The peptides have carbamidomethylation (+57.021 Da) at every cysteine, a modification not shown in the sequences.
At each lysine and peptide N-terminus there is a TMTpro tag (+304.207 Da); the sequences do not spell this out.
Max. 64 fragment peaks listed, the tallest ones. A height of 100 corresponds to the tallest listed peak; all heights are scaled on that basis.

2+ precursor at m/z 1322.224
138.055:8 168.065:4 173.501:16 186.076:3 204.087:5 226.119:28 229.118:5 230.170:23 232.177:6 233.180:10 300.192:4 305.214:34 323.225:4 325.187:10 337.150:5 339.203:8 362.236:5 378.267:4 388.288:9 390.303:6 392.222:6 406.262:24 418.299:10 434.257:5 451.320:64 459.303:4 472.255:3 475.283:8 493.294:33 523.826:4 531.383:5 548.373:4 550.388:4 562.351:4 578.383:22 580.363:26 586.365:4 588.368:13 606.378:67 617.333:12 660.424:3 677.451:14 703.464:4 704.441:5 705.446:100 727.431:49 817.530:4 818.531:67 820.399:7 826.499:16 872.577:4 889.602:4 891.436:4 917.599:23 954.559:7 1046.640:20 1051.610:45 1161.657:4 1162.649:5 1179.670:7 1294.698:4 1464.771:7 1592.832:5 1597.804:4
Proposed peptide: TSLVIVESTDDQPQVFEK, probability 99%
Modified residues: only the fixed ones
Neutral mass: 2642.433 Da
Residues the ladder does not order: S8-D10
Peak assignments:
138.055 8 ?
168.065 4 ?
173.501 16 ?
186.076 3 ?
204.087 5 ?
226.119 28 internal QP
229.118 5 internal VE
230.170 23 ?
232.177 6 ?
233.180 10 ?
300.192 4 internal SLV
305.214 34 intact tag
323.225 4 ?
325.187 10 internal PQV
337.150 5 ?
339.203 8 ?
362.236 5 ?
378.267 4 a1
388.288 9 ?
390.303 6 ?
392.222 6 ?
406.262 24 b1
418.299 10 ?
434.257 5 ?
451.320 64 y1
459.303 4 ?
472.255 3 internal PQVF
475.283 8 b2-H2O
493.294 33 b2
523.826 4 ?
531.383 5 ?
548.373 4 ?
550.388 4 ?
562.351 4 y2-H2O
578.383 22 a3
580.363 26 y2
586.365 4 ?
588.368 13 b3-H2O
606.378 67 b3
617.333 12 ?
660.424 3 ?
677.451 14 a4
703.464 4 ?
704.441 5 ?
705.446 100 b4
727.431 49 y3
817.530 4 ?
818.531 67 b5
820.399 7 ?
826.499 16 y4
872.577 4 ?
889.602 4 a6
891.436 4 ?
917.599 23 b6
954.559 7 y5
1046.640 20 b7
1051.610 45 y6
1161.657 4 y7-H2O
1162.649 5 y7-NH3
1179.670 7 y7
1294.698 4 y8
1464.771 7 b11
1592.832 5 b12
1597.804 4 y11

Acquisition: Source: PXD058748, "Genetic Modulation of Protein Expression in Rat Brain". The sample analysed here came from Rattus norvegicus. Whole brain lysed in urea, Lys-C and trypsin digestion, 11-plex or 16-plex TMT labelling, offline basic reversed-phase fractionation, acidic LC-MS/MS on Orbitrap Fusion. Protein cleavage by trypsin. The spectra come from Orbitrap Fusion, and fragmentation was by HCD.